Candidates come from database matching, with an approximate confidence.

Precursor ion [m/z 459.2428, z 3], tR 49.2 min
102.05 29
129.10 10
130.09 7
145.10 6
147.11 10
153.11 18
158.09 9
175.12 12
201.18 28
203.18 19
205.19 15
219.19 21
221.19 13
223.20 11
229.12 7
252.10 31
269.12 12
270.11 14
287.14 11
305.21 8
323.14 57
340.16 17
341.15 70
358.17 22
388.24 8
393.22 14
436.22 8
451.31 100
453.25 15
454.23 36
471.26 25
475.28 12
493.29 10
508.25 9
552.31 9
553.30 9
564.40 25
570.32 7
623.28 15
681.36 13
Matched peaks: 175.12 [y(1) +R]; 393.22 [y(3) +AF]; 508.25 [y(4) +D]; 623.28 [y(5) +D]; 493.29 [b(2) +[iTRAQ8plex]-TS]; 158.09 [y(1)-NH3]; 475.28 [b(2)-H2O]; 453.25 [precursor-H2O(3+)]; 305.21 [cleaved tag]
Peptide call: [iTRAQ8plex]-TSFLDDAFR - good
Molecular formula: C55[13C]7H94N15[15N]O19
Theoretical neutral mass: 1374.7086 Da
Explained intensity: 14%
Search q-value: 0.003
Measured neutral mass: 1374.707 Da
Order taken from the database: T1-S2, F3-L4, A7-F8

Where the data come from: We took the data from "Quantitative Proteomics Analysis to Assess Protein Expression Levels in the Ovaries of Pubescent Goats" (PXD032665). Material from Capra hircus was analysed. Conditions of this sample: strain: Anhui white goat; material: ovary; itraq mix: prepubertal and pubertal ovaries. Peptides were produced with trypsin as the protease. Recorded on Q Exactive HF.